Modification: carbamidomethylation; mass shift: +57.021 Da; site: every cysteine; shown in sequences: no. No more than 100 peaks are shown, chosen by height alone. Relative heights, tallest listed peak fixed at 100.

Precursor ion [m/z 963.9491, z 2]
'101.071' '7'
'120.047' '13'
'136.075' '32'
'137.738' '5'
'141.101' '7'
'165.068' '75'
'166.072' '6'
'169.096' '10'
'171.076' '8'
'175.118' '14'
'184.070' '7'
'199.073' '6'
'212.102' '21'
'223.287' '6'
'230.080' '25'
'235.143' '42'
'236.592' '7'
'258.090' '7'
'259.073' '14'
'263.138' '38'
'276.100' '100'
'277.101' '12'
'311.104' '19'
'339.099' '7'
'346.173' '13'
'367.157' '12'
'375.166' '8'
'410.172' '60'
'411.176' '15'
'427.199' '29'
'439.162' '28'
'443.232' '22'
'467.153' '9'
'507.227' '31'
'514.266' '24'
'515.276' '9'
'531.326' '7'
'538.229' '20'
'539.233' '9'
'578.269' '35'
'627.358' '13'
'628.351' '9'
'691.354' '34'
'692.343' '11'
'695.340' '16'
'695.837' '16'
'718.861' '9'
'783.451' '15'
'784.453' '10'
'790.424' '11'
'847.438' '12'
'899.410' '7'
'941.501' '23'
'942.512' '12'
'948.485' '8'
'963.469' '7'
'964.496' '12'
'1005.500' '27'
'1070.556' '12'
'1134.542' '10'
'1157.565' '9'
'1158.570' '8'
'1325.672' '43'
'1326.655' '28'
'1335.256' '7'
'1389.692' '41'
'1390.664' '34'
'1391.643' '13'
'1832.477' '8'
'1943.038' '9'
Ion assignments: 101.071 (imm(Q)), 136.075 (imm(Y)), 175.118 (y1), 235.143 (a2), 263.138 (b2), 276.100 (internal GAM(ox)), 277.101 (internal GAM(ox) M+1), 346.173 (b3-64), 410.172 (b3), 411.176 (b3 M+1), 439.162 (internal YM(ox)Q), 443.232 (y5-64), 507.227 (y5), 514.266 (y6-64), 538.229 (b4), 539.233 (b4 M+1), 578.269 (y6), 691.354 (y7), 695.340 (y15(2+)), 695.837 (y15(2+) M+1), 790.424 (y8), 847.438 (y9), 948.485 (y10), 1005.500 (y11), 1070.556 (y12-64), 1134.542 (y12), 1325.672 (y15-64), 1389.692 (y15)
Match: VYM(ox)QPASEGTGVIAGGAM(ox)R - 0.99
Modified residues: oxidation on M3 and oxidation on M18 | Elemental formula: C80H131N23O28S2 | Precursor mass error: -7.2 ppm | Residues whose order the peaks leave open: V1-Y2, P5-S7, G15-M18

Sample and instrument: Enzyme: trypsin. The fragmentation method was HCD, and the measurements were made on Q Exactive.